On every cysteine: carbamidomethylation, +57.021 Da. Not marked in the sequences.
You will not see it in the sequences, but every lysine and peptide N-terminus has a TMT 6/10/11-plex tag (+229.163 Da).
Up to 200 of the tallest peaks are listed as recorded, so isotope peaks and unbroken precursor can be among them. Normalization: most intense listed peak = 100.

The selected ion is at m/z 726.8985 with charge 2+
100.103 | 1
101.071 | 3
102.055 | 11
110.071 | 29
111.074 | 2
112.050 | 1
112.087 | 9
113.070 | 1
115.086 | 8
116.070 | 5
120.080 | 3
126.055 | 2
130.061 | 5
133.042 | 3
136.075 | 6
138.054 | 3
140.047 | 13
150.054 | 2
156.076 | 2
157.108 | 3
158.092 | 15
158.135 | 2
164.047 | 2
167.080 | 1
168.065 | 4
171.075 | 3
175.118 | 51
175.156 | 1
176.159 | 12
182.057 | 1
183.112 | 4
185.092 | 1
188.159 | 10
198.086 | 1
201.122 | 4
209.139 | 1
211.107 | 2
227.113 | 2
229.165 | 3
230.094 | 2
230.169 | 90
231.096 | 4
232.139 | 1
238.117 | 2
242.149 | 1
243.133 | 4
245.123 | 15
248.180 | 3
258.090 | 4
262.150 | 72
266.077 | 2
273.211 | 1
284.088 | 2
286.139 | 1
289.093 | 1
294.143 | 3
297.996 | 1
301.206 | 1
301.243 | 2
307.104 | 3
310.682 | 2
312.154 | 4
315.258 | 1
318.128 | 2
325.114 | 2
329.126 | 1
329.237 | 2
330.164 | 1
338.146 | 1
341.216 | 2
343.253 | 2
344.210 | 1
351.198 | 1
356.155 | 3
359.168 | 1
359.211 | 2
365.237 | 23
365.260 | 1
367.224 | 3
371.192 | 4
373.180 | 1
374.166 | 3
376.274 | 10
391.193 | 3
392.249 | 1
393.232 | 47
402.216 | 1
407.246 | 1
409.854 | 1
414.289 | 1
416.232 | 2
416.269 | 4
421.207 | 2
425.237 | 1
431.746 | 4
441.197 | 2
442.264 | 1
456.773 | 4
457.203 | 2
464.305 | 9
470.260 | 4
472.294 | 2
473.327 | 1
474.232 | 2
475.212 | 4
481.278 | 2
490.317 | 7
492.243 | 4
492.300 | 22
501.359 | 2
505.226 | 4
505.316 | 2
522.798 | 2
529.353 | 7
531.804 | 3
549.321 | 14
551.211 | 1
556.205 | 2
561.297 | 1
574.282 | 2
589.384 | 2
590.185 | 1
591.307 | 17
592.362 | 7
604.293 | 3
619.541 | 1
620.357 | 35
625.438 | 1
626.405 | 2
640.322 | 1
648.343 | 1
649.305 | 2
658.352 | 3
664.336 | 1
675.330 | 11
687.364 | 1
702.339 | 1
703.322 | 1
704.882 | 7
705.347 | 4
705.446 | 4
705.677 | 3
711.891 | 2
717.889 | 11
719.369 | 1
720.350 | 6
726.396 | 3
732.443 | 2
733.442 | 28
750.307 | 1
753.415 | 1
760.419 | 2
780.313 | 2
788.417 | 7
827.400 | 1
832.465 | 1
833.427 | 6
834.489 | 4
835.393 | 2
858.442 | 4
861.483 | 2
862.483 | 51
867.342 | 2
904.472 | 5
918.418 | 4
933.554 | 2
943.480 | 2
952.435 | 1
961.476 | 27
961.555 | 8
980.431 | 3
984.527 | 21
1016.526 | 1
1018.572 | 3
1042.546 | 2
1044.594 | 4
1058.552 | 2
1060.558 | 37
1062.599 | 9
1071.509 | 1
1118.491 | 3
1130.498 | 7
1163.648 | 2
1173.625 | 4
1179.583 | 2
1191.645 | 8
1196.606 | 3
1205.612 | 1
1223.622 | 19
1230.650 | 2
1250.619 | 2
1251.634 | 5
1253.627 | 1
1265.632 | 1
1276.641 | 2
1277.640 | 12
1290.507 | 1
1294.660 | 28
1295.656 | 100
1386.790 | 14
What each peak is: E immonium at 102.055, R-NH3 immonium at 112.087, Y immonium at 136.075, y1-H2O at 157.108, y1-NH3 at 158.092, y1 at 175.118, internal-VT-H2O at 183.112, internal-VT at 201.122, tag ion at 230.169, internal-TE at 231.096, internal-GAI at 242.149, internal-IE at 243.133, y2-NH3 at 245.123, y2 at 262.150, internal-EVT-H2O at 312.154, internal-TES at 318.128, internal-EVT at 330.164, internal-VGAI at 341.216, a1 at 365.237, internal-GAIE at 371.192, y3-H2O at 373.180, y3-NH3 at 374.166, y3 at 391.193, b1 at 393.232, a2 at 464.305, y4-H2O at 474.232, y4-NH3 at 475.212, y4 at 492.243, b2 at 492.300, b3 at 549.321, y5-NH3 at 574.282, y5 at 591.307, a4 at 592.362, b4 at 620.357, y6-H2O at 702.339, y6-NH3 at 703.322, a5 at 705.446, prec-H2O^2+ at 717.889, y6 at 720.350, b5 at 733.442, y7 at 833.427, a6 at 834.489, b6 at 862.483, y8 at 904.472, a7 at 933.554, y9-H2O at 943.480, b7 at 961.555, y10-H2O at 1042.546, b8-H2O at 1044.594, y10 at 1060.558, b8 at 1062.599, a9 at 1163.648, b9-H2O at 1173.625, b9 at 1191.645
Candidates, best first:
  YVGAIEVTESR 0.99
Molecular formula: C61[13C]4H106N15[15N]O21
Source protein: PID domain-containing protein (NEMVEDRAFT_v1g54859, A7S014)
Taxon: Nematostella vectensis
Neutral mass: 1451.782 Da
Stretches of unproven order: none

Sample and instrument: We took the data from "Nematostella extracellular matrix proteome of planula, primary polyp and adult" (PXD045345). In terms of species, the sample is from Nematostella vectensis. Recorded for this sample: material: decellularized mesoglea (extracellular matrix). enzyme=trypsin. Instrument = Q Exactive.